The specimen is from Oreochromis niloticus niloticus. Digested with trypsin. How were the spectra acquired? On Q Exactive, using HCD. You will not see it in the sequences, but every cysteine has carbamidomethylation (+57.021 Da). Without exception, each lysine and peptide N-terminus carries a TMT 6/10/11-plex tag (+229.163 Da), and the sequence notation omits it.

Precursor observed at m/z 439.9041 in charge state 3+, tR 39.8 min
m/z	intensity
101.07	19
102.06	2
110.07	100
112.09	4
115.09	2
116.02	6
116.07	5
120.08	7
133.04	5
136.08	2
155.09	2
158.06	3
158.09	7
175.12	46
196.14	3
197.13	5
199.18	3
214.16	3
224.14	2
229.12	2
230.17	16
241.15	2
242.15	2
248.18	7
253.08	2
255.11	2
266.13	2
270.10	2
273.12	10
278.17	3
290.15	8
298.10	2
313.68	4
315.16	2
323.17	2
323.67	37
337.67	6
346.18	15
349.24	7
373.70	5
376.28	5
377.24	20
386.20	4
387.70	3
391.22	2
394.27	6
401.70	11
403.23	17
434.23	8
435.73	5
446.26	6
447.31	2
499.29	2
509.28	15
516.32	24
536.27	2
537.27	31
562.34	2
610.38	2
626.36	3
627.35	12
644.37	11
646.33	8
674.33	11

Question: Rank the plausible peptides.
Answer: FCHQLLDR
How sure: high

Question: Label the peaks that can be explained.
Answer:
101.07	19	imm Q
102.06	2	?
110.07	100	imm H
112.09	4	imm R-NH3
115.09	2	?
116.02	6	?
116.07	5	?
120.08	7	imm F
133.04	5	imm C(cam)
136.08	2	?
155.09	2	?
158.06	3	?
158.09	7	y1-NH3
175.12	46	y1
196.14	3	?
197.13	5	?
199.18	3	?
214.16	3	internal QL-CO
224.14	2	?
229.12	2	internal LD
230.17	16	intact tag
241.15	2	?
242.15	2	internal QL
248.18	7	?
253.08	2	?
255.11	2	?
266.13	2	internal HQ
270.10	2	internal CH-CO
273.12	10	y2-NH3
278.17	3	?
290.15	8	y2
298.10	2	internal CH
313.68	4	y5-H2O++
315.16	2	?
323.17	2	?
323.67	37	?
337.67	6	b3++
346.18	15	?
349.24	7	a1
373.70	5	?
376.28	5	?
377.24	20	b1
386.20	4	y3-NH3
387.70	3	?
391.22	2	y6++
394.27	6	?
401.70	11	b4++
403.23	17	y3
434.23	8	prec-NH3+++
435.73	5	?
446.26	6	?
447.31	2	?
499.29	2	y4-NH3
509.28	15	a2
516.32	24	y4
536.27	2	?
537.27	31	b2
562.34	2	?
610.38	2	?
626.36	3	y5-H2O
627.35	12	y5-NH3
644.37	11	y5
646.33	8	a3
674.33	11	b3

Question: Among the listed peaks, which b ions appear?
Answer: b1, b2, b3 and b4.

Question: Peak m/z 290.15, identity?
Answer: The signal at m/z 290.15 is annotated y2: the last 2 residues (DR), charge 1+.

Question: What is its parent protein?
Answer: PYD and CARD domain containing (pycard, I3J1M6), residues 24 to 31 (other genes whose proteins hold it: 1).